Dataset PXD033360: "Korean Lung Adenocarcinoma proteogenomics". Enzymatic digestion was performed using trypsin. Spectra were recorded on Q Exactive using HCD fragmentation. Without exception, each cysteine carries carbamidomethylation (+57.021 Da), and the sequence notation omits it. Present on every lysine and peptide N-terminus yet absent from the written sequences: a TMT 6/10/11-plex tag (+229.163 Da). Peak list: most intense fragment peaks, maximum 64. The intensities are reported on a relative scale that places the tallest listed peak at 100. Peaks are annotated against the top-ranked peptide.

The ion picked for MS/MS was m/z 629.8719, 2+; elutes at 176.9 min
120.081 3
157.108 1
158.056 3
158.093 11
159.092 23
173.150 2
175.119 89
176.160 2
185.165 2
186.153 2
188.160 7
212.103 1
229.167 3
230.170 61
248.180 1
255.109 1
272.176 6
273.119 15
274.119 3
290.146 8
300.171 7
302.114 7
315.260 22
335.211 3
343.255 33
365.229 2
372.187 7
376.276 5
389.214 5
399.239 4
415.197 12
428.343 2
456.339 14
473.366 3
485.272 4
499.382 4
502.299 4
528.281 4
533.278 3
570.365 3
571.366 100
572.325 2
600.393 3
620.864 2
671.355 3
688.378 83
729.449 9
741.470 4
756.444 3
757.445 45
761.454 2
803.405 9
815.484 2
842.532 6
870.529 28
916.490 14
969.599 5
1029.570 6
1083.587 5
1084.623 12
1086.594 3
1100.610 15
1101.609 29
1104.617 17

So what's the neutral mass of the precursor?
The m/z less the proton mass (1.00728), all multiplied by 2, is 1257.729 Da.

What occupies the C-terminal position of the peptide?
Arginine, R.

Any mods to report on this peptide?
No modification to report.

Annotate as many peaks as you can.
157.108 (y1-H2O), 158.093 (y1-NH3), 159.092 (Imm-W), 175.119 (y1), 230.170 (intact tag), 272.176 (int WL-CO), 273.119 (y2-NH3), 274.119 (int DW-CO), 290.146 (y2), 300.171 (int WL), 302.114 (int DW), 315.260 (a1), 343.255 (b1), 372.187 (y3-NH3), 389.214 (y3), 399.239 (int WLV), 415.197 (int LDW), 428.343 (a2), 456.339 (b2), 485.272 (y4-NH3), 502.299 (y4), 528.281 (int LDWL), 571.366 (b3), 620.864 (parent-H2O++), 671.355 (y5-NH3), 688.378 (y5), 729.449 (a4), 757.445 (b4), 803.405 (y6), 842.532 (a5), 870.529 (b5), 916.490 (y7), 969.599 (b6), 1084.623 (b7)

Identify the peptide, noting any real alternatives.
LLDWLVDR
Confidence: 0.99

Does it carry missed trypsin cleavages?
None present.

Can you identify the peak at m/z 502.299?
mz=502.299; ion=y4; description=the last 4 residues (LVDR), charge 1+

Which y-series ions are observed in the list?
y1, y2, y3, y4, y5, y6 and y7.

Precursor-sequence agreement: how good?
Theory gives m/z 629.8715; the error is then +0.7 ppm.